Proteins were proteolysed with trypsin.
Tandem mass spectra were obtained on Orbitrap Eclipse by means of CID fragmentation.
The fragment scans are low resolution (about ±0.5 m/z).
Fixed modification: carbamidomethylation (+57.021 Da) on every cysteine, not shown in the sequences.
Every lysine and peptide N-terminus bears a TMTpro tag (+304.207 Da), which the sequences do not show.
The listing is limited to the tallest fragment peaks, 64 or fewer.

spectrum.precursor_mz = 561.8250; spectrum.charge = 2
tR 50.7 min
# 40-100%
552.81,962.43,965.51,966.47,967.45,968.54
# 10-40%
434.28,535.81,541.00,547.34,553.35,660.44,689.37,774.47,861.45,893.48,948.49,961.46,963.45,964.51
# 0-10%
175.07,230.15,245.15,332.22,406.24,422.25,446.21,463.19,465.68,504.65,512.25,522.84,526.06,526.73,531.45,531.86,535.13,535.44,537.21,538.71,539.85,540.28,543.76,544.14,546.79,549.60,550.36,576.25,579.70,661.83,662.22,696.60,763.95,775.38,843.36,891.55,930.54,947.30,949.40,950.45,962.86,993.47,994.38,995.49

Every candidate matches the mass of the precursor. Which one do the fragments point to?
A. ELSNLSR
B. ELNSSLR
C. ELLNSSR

ELLNSSR, candidate C.

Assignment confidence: 99%
Matched peaks: 175.07 = y1, 463.19 = y4, 576.25 = y5, 689.37 = y6, 434.28 = b1, 547.34 = b2, 660.44 = b3, 774.47 = b4, 861.45 = b5, 948.49 = b6, 245.15 = y2-NH3, 332.22 = y3-NH3, 446.21 = y4-NH3, 930.54 = b6-H2O, 406.24 = a1, 552.81 = precursor-H2O^2+, 775.38 = b4 isotope, 949.40 = b6 isotope